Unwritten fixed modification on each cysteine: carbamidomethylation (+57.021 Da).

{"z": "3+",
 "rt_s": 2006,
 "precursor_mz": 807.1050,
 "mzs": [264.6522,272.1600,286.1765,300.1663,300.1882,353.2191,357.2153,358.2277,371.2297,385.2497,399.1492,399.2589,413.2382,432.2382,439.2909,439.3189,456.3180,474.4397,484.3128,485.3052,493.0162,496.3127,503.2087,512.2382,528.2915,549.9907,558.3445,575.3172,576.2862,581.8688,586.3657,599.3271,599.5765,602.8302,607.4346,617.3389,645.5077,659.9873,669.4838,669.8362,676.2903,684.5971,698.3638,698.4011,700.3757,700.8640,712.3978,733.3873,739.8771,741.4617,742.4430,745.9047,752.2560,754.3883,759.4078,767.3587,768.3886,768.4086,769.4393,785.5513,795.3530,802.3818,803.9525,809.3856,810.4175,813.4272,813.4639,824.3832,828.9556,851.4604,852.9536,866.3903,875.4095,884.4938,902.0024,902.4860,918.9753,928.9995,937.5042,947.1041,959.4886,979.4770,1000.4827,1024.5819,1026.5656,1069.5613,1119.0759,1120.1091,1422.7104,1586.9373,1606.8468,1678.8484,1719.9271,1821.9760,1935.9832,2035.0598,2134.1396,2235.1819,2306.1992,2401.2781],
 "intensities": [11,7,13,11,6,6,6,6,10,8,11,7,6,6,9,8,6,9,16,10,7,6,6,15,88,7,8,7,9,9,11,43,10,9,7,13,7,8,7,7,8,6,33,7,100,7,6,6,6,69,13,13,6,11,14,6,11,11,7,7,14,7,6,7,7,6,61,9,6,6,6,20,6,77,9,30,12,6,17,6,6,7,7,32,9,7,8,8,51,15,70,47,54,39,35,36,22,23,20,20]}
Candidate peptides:
- LATVVTRPGEPEGDIAITAPQAGR | 99%
PTMs: none
Calculated mass: 2418.2867 Da
Error: +2.7 ppm
Intensity explained: 67%
Bond coverage: 13 of 23
Protein match: Succinylglutamate desuccinylase/Aspartoacylase catalytic domain-containing protein (BruAb1_0312, Q57F72)
Residues: 294-317
Species: Brucella abortus
Observed mass: 2418.293 Da
Stretches of unproven order: T6-R7, P8-E10, P11-D14, P20-R24
Fragment matches: y5++ = 264.6522, ATV internal = 272.1600, b3+ = 286.1765, y6++ = 300.1663, AITA internal = 357.2153, b7++ = 371.2297, b4+ = 385.2497, PEGD internal = 399.1492, IAIT internal = 399.2589, DIAI internal = 413.2382, a5+ = 456.3180, b5+ = 484.3128, PEGDI internal = 512.2382, y5+ = 528.2915, y6+ = 599.3271, b12-NH3++ = 617.3389, y14++ = 698.3638, y7+ = 700.3757, b7+ = 741.4617, b15-H2O++ = 759.4078, b15++ = 768.4086, y8+ = 813.4639, b17-H2O++ = 851.4604, y9+ = 884.4938, b18-H2O++ = 902.0024, b18-NH3++ = 902.4860, b19-H2O++ = 937.5042, y19-H2O++ = 959.4886, b10+ = 1024.5819, b14+ = 1422.7104, b16+ = 1606.8468, y17+ = 1678.8484, b17+ = 1719.9271, y19+ = 1935.9832, y20+ = 2035.0598, y21+ = 2134.1396, y22+ = 2235.1819, y23+ = 2306.1992

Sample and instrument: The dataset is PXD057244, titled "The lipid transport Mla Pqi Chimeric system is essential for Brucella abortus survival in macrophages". Organism(s): Brucella abortus. The sample: material: cell lysate; extract: Strep-tag affinity pull-down of MpcA (MagStrep XT beads). Digestion enzyme: trypsin. Note that the instrument was timsTOF Pro.